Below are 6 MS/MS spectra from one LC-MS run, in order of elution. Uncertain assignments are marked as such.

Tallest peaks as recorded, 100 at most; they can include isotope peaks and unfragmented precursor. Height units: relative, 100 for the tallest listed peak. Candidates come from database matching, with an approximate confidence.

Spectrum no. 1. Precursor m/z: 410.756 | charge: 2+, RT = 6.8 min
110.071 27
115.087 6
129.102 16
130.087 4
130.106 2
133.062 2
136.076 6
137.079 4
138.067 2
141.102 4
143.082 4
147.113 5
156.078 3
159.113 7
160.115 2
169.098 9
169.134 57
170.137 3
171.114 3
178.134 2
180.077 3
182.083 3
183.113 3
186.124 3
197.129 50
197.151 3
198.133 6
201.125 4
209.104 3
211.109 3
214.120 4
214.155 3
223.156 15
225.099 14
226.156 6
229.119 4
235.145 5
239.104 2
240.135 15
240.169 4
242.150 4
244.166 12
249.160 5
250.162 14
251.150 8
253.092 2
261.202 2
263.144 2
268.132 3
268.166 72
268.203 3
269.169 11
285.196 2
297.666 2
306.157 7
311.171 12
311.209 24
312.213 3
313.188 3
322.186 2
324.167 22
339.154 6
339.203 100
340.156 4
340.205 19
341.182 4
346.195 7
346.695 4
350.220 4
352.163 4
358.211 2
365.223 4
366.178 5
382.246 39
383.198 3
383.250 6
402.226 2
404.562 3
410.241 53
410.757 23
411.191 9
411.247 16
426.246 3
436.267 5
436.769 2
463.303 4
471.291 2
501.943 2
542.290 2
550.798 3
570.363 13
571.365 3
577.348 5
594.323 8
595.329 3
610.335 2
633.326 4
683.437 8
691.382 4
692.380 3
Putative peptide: unassigned

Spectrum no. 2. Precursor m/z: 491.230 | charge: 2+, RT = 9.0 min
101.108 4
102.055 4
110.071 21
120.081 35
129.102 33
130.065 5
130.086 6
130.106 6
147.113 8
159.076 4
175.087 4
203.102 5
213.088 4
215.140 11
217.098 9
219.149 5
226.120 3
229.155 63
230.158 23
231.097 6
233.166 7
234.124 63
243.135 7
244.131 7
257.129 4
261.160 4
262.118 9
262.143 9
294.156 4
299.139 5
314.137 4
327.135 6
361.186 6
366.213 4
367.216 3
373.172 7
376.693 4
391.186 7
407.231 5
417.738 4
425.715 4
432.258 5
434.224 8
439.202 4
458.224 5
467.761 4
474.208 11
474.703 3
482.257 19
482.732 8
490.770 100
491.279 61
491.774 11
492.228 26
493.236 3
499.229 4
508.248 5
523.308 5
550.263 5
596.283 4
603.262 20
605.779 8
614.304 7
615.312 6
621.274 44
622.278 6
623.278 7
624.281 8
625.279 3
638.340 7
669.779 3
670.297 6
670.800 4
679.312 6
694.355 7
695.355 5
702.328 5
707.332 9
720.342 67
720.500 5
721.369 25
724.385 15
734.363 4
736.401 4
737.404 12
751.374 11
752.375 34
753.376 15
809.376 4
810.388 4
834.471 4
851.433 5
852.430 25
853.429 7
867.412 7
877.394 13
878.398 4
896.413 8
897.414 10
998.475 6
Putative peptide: NFVETEDK (0.85)
Fragment assignments:
m/z 101.108: K immonium
m/z 102.055: E immonium
m/z 120.081: F immonium
m/z 129.102: y1-H2O
m/z 130.086: y1-NH3
m/z 130.106: y1-H2O iso1
m/z 147.113: y1
m/z 234.124: a2
m/z 244.131: y2-H2O
m/z 262.118: b2
m/z 262.143: y2
m/z 361.186: b3
m/z 373.172: y3-H2O
m/z 391.186: y3
m/z 603.262: y5-H2O
m/z 621.274: y5
m/z 622.278: y5 iso1
m/z 702.328: y6-H2O
m/z 720.342: y6
m/z 867.412: y7

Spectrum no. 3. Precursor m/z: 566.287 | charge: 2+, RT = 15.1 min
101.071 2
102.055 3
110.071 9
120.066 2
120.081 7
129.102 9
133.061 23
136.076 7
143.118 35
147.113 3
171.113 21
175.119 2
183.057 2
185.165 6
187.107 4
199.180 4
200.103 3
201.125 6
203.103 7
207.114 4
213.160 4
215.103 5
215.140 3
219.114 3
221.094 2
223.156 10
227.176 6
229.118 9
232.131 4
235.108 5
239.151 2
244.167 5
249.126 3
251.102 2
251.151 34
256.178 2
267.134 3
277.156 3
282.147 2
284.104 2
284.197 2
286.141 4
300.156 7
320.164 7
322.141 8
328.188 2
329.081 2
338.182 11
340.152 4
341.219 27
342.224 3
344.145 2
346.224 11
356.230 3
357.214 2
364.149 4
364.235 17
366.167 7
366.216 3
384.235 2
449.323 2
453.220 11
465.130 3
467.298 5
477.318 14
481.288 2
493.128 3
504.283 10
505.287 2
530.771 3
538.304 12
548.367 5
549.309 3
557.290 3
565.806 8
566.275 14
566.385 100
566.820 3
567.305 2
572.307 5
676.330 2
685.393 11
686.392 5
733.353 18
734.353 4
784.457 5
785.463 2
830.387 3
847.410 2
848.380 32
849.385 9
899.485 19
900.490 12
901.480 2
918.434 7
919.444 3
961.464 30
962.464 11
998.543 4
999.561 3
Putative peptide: AVLDGGDYPPK (0.99)
Fragment assignments:
m/z 129.102: y1-H2O
m/z 136.076: Y immonium
m/z 143.118: a2
m/z 147.113: y1
m/z 171.113: b2
m/z 244.167: y2
m/z 284.197: b3
m/z 286.141: LDG internal
m/z 328.188: VLD internal
m/z 341.219: y3
m/z 342.224: y3 iso1
m/z 504.283: y4
m/z 505.287: y4 iso1
m/z 530.771: y10 2+
m/z 676.330: y6
m/z 733.353: y7
m/z 734.353: y7 iso1
m/z 848.380: y8
m/z 849.385: y8 iso1
m/z 961.464: y9
m/z 962.464: y9 iso1

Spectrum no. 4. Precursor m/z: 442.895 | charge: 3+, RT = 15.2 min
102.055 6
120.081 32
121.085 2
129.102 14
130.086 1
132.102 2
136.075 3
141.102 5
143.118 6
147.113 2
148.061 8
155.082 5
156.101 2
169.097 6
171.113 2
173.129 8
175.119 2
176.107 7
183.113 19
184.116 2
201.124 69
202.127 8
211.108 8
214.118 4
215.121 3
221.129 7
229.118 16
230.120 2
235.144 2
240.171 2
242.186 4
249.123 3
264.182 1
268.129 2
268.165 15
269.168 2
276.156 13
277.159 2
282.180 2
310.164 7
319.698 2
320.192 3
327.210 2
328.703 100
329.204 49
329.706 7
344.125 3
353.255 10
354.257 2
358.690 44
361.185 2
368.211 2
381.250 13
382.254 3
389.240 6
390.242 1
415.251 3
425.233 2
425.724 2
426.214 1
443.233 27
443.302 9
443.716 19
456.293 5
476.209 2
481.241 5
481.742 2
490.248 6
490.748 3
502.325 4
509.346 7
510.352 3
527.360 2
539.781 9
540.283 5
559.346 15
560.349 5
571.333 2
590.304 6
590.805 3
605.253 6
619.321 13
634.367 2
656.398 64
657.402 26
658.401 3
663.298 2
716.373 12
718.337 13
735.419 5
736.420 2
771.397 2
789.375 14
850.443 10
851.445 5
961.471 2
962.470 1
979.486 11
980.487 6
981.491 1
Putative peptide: FTVEDTSRPFK (0.99)
Fragment assignments:
m/z 102.055: E immonium
m/z 120.081: F immonium
m/z 121.085: F immonium iso1
m/z 129.102: y1-H2O
m/z 130.086: y1-NH3
m/z 147.113: y1
m/z 221.129: a2
m/z 249.123: b2
m/z 368.211: y6 2+
m/z 425.724: y7 2+
m/z 481.241: y8-H2O 2+
m/z 481.742: y8-H2O 2+ iso1
m/z 490.248: y8 2+
m/z 490.748: y8 2+ iso1
m/z 539.781: y9 2+
m/z 540.283: y9 2+ iso1
m/z 590.304: y10 2+
m/z 590.805: y10 2+ iso1
m/z 634.367: y5
m/z 735.419: y6
m/z 736.420: y6 iso1
m/z 850.443: y7
m/z 851.445: y7 iso1
m/z 961.471: y8-H2O
m/z 962.470: y8-H2O iso1
m/z 979.486: y8
m/z 980.487: y8 iso1
m/z 981.491: y8 iso2

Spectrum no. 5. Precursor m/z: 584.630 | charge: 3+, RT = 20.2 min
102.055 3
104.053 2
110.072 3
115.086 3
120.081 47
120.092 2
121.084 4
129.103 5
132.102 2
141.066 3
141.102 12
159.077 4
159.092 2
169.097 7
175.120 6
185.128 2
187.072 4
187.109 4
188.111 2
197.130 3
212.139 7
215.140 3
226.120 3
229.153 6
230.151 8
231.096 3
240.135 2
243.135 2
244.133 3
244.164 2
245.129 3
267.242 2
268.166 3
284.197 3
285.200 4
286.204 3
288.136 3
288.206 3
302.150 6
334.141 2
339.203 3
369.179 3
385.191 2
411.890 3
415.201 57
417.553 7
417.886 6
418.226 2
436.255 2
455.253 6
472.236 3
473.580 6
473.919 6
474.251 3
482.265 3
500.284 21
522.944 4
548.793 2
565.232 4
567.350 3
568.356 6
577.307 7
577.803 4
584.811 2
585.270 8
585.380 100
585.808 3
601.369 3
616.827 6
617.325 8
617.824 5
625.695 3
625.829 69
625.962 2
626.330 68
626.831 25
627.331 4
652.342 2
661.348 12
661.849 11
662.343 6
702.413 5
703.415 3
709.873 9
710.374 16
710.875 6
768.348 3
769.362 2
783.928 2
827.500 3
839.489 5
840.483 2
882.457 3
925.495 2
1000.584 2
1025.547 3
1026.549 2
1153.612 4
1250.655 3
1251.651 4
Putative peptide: ADFPAPGAGEHTAEILR (0.99)
Fragment assignments:
m/z 102.055: E immonium
m/z 110.072: H immonium
m/z 120.081: F immonium
m/z 121.084: F immonium iso1
m/z 159.077: a2
m/z 175.120: y1
m/z 187.072: b2
m/z 226.120: APG internal
m/z 288.206: y2
m/z 334.141: b3
m/z 548.793: y10 2+
m/z 577.307: y11 2+
m/z 577.803: y11 2+ iso1
m/z 601.369: y5
m/z 616.827: y12-H2O 2+
m/z 617.325: y12-NH3 2+
m/z 617.824: y12-NH3 2+ iso1
m/z 625.829: y12 2+
m/z 626.330: y12 2+ iso1
m/z 626.831: y12 2+ iso2
m/z 627.331: y12 2+ iso3
m/z 652.342: y13-H2O 2+
m/z 661.348: y13 2+
m/z 661.849: y13 2+ iso1
m/z 702.413: y6
m/z 703.415: y6 iso1
m/z 709.873: y14 2+
m/z 839.489: y7
m/z 1025.547: y9
m/z 1026.549: y9 iso1
m/z 1153.612: y11
m/z 1250.655: y12
m/z 1251.651: y12 iso1

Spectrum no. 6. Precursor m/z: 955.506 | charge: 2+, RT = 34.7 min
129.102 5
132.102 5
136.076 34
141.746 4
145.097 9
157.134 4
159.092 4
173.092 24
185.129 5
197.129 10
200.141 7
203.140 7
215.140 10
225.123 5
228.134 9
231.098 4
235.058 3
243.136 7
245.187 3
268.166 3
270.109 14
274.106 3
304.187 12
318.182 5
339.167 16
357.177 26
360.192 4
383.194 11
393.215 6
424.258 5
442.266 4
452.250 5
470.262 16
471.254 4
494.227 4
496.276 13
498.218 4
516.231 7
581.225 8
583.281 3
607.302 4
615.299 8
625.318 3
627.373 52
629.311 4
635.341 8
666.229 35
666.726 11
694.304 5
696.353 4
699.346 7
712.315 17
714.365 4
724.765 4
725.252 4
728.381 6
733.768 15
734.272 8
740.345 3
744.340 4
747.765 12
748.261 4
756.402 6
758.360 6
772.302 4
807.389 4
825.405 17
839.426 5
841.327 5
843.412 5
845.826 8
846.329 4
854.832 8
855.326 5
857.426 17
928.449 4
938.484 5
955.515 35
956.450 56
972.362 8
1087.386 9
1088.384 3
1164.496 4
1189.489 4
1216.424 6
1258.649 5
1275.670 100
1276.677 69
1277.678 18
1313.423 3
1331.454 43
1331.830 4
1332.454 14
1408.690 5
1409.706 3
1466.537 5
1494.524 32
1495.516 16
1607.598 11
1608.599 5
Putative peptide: unknown

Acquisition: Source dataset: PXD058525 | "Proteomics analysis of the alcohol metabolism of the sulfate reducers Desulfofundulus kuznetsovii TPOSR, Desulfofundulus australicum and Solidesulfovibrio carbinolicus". The sample: organism: Desulfofundulus kuznetsovii; strain: TPOSR; material: cells; genotype: wild type; treatment: electron donor: lactate (control); dose: 20 mM; time: mid-exponential phase; setting: 55 °C. The digestion used trypsin. Instrument and fragmentation method: Orbitrap Exploris 480, HCD.